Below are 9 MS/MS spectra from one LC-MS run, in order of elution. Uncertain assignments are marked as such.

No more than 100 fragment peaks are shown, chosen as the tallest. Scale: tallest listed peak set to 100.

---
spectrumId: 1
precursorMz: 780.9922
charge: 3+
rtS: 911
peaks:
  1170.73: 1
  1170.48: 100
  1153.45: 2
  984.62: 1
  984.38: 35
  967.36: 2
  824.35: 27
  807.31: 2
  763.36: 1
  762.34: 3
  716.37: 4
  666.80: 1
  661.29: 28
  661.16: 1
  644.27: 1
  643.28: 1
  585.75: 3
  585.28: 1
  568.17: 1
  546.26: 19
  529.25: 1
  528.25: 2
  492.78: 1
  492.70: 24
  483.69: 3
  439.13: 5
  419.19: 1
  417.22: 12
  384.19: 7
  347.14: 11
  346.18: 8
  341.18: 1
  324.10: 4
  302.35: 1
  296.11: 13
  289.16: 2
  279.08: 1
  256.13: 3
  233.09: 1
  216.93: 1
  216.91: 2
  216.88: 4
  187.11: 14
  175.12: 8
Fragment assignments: none
Best candidate: no reliable match

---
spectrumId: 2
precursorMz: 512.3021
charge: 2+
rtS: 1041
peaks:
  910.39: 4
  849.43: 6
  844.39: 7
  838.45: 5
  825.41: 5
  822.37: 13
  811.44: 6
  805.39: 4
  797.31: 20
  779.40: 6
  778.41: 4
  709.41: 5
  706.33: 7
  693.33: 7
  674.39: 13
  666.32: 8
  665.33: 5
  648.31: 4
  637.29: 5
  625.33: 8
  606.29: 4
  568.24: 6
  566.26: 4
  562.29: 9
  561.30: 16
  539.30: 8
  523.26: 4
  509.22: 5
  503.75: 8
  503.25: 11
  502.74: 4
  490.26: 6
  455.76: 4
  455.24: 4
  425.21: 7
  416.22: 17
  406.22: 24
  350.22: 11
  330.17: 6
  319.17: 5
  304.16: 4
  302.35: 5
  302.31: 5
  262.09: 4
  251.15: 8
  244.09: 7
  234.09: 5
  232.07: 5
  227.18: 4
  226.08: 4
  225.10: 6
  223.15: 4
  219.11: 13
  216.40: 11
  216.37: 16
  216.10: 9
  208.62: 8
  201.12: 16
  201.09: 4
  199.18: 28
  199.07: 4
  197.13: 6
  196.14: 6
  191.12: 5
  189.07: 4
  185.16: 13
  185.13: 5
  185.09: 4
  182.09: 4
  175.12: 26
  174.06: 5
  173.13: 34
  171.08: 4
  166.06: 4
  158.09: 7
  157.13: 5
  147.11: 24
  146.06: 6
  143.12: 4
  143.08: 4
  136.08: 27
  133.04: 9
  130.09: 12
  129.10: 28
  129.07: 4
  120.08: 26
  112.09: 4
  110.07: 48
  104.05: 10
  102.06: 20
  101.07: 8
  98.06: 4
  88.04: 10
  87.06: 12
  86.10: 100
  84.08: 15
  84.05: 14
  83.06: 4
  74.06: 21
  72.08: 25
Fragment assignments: immonium L/I 86.10, immonium H 110.07, y1-H2O 129.10, immonium V 72.08, y7 2+ 406.22, y1 147.11, y5 561.30, immonium K-NH3 84.08, a2 185.16, y6 674.39, immonium N 87.06, y1-NH3 130.09, b3 350.22, y7 811.44, y8 2+ 455.76, b7 778.41
Best candidate: LVHLSNNVK [85%]; alternatively none of these [15%]
Formula: C45H78N14O13
Calculated mass: 1022.5873 Da
Error: +2.3 ppm

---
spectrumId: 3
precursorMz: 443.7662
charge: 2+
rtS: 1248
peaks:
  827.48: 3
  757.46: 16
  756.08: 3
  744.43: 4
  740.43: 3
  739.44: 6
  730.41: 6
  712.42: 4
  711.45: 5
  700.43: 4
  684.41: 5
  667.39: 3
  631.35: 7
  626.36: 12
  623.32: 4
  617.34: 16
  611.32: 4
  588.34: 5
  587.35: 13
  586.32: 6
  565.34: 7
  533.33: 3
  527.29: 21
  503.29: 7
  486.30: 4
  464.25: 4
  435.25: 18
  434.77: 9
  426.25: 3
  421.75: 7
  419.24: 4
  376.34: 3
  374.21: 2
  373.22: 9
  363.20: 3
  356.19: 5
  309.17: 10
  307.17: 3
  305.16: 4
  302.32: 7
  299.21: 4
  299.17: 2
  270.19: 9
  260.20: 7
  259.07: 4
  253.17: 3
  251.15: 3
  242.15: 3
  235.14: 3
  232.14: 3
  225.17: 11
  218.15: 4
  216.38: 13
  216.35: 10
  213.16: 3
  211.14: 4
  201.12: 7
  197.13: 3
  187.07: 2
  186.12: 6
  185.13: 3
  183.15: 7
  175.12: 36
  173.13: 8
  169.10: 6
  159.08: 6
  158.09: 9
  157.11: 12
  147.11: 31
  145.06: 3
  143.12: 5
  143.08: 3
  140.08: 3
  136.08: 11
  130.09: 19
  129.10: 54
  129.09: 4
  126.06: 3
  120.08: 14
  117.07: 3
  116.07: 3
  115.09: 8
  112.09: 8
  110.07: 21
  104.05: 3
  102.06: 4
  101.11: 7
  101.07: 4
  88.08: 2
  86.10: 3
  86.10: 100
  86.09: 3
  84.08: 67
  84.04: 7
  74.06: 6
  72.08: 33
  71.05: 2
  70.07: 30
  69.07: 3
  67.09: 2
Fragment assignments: none
Best candidate: none found

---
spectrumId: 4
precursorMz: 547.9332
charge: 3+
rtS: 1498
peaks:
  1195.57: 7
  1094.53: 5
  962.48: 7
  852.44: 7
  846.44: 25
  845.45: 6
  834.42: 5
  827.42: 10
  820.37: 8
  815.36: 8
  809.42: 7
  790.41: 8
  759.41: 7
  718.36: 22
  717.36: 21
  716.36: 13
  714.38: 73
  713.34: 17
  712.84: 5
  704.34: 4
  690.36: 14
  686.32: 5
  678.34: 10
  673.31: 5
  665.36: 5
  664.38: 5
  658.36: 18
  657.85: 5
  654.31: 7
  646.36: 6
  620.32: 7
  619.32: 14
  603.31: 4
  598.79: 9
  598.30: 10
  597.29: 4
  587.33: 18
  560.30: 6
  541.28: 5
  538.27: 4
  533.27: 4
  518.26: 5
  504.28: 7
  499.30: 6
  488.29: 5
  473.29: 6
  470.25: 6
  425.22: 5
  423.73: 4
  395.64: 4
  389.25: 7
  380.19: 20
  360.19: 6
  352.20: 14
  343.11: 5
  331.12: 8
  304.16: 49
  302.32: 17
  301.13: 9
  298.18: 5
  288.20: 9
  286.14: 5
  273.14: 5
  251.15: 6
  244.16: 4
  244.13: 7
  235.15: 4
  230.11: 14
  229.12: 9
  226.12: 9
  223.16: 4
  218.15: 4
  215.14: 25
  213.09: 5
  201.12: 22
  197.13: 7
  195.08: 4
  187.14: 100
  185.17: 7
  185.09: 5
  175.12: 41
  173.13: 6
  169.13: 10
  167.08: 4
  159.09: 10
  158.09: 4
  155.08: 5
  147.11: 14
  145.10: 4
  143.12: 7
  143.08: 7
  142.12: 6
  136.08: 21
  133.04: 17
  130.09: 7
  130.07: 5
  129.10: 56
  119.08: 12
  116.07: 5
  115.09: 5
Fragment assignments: y2 304.16, y1 175.12, immonium Y 136.08, y6 690.36, y5 619.32, y7 827.42, y11-H2O 2+ 598.30, b2 301.13, y11-NH3 2+ 598.79, b7 815.36, y11-H2O 1195.57, y7-H2O 809.42, y4 488.29, a2 273.14, b6 686.32, y1-NH3 158.09
Best candidate: HYQGSIEHAMAIER [80%]; alternatively HYQGSLEHAMAIER [15%]

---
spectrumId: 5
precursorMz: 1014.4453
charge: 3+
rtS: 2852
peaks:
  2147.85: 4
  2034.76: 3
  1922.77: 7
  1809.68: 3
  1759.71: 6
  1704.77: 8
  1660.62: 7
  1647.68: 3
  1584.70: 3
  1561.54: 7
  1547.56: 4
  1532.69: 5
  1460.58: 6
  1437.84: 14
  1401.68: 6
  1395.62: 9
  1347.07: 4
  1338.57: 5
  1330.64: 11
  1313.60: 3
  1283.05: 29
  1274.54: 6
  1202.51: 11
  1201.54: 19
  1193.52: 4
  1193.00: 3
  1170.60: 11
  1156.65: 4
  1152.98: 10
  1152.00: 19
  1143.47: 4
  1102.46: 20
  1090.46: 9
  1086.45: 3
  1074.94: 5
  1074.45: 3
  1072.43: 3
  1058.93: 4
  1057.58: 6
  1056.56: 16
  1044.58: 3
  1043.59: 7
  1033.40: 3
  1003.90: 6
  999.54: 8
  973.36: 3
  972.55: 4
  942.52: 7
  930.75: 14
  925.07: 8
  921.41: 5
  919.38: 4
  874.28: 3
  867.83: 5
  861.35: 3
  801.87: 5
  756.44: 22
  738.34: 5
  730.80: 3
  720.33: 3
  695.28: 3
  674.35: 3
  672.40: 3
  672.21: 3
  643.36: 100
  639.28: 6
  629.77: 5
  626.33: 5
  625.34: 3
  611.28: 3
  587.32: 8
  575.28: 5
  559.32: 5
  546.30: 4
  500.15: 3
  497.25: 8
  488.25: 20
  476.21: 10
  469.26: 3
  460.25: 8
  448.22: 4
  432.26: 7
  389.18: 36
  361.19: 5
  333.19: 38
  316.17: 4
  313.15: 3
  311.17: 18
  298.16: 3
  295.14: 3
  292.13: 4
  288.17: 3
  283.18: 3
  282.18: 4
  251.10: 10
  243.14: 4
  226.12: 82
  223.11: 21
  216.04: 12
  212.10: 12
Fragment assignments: none
Best candidate: no reliable match

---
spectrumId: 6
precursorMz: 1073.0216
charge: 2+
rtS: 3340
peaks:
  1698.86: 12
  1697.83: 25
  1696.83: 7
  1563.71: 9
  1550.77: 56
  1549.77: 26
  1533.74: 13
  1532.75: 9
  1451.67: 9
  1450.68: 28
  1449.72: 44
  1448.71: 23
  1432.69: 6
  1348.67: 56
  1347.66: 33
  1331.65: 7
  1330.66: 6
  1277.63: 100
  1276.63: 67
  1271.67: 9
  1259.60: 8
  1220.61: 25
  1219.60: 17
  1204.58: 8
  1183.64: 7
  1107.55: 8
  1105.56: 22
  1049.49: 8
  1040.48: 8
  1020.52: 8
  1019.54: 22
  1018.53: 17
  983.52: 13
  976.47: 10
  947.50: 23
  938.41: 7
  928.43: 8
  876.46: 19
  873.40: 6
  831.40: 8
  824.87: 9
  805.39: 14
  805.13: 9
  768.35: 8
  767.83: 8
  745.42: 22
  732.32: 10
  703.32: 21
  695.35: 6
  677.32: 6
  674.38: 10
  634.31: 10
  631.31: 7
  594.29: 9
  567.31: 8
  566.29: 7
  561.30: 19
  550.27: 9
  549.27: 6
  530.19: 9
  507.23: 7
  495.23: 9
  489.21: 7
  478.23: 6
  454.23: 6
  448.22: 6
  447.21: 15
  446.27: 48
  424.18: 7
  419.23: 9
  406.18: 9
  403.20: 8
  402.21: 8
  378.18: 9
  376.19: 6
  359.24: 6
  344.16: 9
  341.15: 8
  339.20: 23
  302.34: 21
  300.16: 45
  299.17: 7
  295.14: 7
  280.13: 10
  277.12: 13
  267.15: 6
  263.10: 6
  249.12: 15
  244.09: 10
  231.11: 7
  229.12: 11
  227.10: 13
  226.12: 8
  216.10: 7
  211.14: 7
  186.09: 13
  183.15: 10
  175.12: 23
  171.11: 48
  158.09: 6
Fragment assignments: y4 446.27, b2 171.11, b3 300.16, y15 1450.68, y1 175.12, y7 745.42, y5 561.30, y16-H2O 1533.74, y6 674.38, b5 594.29, a5 566.29, y1-NH3 158.09, y3 359.24, y15-H2O 1432.69, b6 695.35
Best candidate: AVEFFTSAGNSAAM(+15.99)ALDSALR [95%]
Formula: C92H145N25O32S
Calculated mass: 2144.0208 Da
Error: +3.6 ppm

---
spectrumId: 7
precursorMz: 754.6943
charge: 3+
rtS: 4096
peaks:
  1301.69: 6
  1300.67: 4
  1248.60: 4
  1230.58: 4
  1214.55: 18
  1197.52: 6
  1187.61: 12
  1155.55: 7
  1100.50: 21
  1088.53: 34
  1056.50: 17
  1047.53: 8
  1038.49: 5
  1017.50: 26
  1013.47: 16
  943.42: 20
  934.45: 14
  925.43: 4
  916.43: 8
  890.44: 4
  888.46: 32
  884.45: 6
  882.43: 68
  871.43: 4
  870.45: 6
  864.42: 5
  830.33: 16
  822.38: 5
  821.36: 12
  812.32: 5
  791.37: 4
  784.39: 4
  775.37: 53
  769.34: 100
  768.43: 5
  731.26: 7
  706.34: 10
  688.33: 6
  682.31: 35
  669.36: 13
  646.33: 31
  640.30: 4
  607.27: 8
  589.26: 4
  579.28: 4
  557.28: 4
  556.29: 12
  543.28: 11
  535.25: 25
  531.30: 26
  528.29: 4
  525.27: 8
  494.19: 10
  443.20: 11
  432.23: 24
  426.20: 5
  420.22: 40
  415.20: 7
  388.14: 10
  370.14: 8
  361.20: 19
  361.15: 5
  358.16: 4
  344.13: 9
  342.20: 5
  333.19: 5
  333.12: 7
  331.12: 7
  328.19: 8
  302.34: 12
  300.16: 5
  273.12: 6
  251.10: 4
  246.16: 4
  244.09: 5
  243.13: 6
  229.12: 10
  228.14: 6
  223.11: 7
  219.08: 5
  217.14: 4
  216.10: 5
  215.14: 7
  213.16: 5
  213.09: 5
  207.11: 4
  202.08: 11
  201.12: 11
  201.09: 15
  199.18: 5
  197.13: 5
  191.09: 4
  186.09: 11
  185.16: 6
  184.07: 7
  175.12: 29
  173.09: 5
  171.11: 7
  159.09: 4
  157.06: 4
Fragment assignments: none
Best candidate: unassigned

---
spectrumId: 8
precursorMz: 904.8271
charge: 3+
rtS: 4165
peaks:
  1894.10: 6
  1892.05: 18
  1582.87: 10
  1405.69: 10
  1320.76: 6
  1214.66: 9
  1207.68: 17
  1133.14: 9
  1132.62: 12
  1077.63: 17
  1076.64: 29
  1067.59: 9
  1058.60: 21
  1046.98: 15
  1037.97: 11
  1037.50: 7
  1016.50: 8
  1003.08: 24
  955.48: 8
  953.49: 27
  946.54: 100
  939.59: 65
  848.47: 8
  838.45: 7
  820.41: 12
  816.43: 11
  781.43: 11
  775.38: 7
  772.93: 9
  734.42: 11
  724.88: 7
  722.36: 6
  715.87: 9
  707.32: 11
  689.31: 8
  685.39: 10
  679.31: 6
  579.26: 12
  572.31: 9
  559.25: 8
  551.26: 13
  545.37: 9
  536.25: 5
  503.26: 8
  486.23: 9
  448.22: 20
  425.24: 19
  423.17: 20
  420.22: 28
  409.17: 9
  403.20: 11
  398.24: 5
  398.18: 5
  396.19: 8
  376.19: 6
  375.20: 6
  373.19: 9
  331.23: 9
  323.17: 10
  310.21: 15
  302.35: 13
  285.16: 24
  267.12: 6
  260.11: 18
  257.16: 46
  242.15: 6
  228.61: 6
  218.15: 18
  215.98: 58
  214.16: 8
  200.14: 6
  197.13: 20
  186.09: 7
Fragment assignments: none
Best candidate: unidentified

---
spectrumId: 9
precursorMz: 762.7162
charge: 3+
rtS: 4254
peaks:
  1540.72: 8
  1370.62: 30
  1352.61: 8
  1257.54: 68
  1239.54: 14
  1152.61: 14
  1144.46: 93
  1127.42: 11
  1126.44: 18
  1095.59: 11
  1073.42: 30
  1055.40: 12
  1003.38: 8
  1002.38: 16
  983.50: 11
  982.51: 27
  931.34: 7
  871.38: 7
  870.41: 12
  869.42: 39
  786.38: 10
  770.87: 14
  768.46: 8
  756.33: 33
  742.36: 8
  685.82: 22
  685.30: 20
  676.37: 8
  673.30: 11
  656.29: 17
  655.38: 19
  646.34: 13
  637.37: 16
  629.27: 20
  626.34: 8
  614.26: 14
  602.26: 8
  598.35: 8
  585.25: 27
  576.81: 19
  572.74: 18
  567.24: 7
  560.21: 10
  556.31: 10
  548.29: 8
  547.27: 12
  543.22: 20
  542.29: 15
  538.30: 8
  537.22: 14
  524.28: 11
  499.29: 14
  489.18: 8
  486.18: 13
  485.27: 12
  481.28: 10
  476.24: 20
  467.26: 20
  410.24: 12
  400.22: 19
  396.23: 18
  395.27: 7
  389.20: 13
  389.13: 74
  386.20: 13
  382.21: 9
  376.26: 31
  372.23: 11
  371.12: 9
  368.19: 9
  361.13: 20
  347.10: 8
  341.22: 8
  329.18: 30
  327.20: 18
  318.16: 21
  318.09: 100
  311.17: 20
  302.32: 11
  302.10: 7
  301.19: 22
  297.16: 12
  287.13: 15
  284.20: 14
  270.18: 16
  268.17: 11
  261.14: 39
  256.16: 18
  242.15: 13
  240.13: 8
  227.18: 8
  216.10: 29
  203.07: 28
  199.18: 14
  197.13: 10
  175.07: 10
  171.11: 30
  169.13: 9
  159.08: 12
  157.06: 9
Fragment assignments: none
Best candidate: unknown

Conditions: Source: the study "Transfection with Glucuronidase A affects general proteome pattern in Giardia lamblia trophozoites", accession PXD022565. Source organism: Giardia duodenalis assemblage B. Recorded for this sample: strain: WBC6; material: trophozoites; genotype: wild type (untransfected); medium: modified TYI-S-33. Protease used: trypsin. Instrument used: Q Exactive HF. Fragmentation used: HCD.